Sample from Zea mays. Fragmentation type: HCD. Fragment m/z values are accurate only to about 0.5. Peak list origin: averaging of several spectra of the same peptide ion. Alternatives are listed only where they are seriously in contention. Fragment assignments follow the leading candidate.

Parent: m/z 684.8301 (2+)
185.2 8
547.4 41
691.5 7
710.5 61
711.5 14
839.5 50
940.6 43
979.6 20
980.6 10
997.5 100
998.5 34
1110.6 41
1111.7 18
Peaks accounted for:
547.4	y5
710.5	y6
839.5	y7
940.6	y8
997.5	y9
1110.6	y10
979.6	y9-H2O
711.5	y6 isotope
980.6	y9-H2O isotope
998.5	y9 isotope
1111.7	y10 isotope
Shortlist:
* EELGTEYLTGEK (0.99)
Modifications: none
Elemental formula: C59H93N13O24
Cleavages seen: 6 of 11
Stretches of unproven order: L8-K12